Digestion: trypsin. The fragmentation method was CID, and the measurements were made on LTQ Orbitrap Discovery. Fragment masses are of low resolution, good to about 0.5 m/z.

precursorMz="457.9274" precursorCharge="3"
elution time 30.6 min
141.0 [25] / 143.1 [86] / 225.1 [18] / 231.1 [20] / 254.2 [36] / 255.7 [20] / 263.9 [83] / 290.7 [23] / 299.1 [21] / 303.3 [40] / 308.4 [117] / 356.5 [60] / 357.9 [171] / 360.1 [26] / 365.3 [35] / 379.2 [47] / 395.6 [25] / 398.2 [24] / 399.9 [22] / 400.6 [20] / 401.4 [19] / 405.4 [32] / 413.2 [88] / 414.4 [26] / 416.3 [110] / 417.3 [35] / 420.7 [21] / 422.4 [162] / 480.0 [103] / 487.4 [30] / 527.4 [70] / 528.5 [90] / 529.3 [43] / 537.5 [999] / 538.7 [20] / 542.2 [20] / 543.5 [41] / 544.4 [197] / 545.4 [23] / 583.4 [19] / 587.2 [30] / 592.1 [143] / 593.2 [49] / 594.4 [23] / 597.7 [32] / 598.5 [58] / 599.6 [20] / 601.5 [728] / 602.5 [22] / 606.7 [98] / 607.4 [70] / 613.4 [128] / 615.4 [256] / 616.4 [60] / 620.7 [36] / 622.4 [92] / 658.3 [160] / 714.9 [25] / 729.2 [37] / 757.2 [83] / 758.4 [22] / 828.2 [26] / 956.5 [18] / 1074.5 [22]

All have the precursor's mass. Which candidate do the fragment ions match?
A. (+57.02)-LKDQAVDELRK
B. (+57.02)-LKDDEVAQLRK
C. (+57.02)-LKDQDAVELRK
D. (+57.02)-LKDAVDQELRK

The answer is B. The counts of b and y ions that match are 12 for A, 20 for B, 12 for C and 10 for D.

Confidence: probable
Fragment annotation: 143.1 (a1), 299.1 (b2), 303.3 (y2), 308.4 (y5++), 357.9 (y6++), 379.2 (b6++), 413.2 (y7-H2O++), 416.3 (y3), 417.3 (y3 iso1), 422.4 (y7++), 480.0 (y8++), 527.4 (y4-NH3), 537.5 (y9++), 544.4 (y4), 545.4 (y4 iso1), 601.5 (y10++), 613.4 (b10++), 615.4 (y5), 616.4 (y5 iso1), 658.3 (b5), 757.2 (b6), 758.4 (b6 iso1), 956.5 (b8)